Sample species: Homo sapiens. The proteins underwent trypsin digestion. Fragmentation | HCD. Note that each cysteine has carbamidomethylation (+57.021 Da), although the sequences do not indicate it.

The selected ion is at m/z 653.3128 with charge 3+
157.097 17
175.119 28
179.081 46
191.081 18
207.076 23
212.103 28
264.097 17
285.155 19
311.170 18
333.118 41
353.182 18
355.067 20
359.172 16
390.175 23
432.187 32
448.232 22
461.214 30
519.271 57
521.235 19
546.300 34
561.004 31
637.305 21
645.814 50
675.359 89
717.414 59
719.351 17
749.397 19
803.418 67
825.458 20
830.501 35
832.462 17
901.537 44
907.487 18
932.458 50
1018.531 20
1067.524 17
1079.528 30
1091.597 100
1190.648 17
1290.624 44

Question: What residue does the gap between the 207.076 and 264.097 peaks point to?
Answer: Gap of 57.021 observed, consistent with residue mass 57.021 for glycine (G).

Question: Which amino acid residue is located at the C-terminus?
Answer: Arginine (R).

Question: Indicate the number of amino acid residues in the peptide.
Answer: It has 17 residues.

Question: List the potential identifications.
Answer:
1. [Carbamyl]-YGSVAFPNFEQGVACLR | 99%

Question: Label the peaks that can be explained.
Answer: 157.10 [internal GV]; 175.12 [y1]; 179.08 [a1]; 207.08 [b1]; 212.10 [internal PN]; 264.10 [b2]; 285.16 [internal QGV]; 333.12 [b3-H2O]; 359.17 [internal FPN]; 432.19 [b4-H2O]; 448.23 [y3]; 519.27 [y4]; 521.24 [b5]; 637.31 [y11-NH3^2]; 645.81 [y11^2]; 675.36 [y6]; 719.35 [y12^2]; 803.42 [y7]; 932.46 [y8]; 1079.53 [y9]; 1290.62 [y11]

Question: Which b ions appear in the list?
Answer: b1, b2 and b5.